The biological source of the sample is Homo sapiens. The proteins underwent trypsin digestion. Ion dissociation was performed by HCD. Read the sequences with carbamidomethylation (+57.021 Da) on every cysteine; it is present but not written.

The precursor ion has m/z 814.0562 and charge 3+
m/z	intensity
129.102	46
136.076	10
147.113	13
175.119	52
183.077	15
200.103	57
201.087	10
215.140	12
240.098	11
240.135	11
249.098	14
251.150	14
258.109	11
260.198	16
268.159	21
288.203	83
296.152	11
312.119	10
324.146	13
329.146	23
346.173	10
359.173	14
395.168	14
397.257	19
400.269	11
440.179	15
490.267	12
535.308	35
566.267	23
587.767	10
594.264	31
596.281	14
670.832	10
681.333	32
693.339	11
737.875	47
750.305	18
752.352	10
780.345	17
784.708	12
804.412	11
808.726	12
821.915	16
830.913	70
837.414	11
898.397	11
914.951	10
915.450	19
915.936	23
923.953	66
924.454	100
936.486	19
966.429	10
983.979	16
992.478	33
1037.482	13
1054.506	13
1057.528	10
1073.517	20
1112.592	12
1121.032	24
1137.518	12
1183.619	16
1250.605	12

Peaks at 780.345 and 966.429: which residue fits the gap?
That is a gap of 186.084, so it matches tryptophan (W) (residue mass 186.079).

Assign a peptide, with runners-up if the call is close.
1. AQEQHWWIGLHTSESDGRFR	secure

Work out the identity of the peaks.
ion	m/z
y(15)++ isotope	924.454
y(14)++	830.913
y(15)++	923.953
b(2)+	200.103
y(1)+	175.119
y(13)++	737.875
y(4)+	535.308
y(16)++	992.478
y(12)++	681.333
b(5)+	594.264
y(18)++	1121.032
b(3)+	329.146
a(5)+	566.267
y(4)++	268.159
y(15)-NH3++	915.450
b(6)+	780.345
y(16)-NH3++	983.979
y(14)-H2O++	821.915
b(4)-NH3+	440.179
b(2)-NH3+	183.077
y(10)++	596.281
internal LH	251.150
internal EQH	395.168
internal HW	324.146
internal QE-H2O	240.098
internal HW-CO	296.152
internal QE	258.109
y(15)-H2O++	914.951
b(7)+	966.429
b(3)-NH3+	312.119
y(10)-NH3++	587.767
a(6)+	752.352

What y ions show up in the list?
y1, y4, y10, y12, y13, y14, y15, y16 and y18.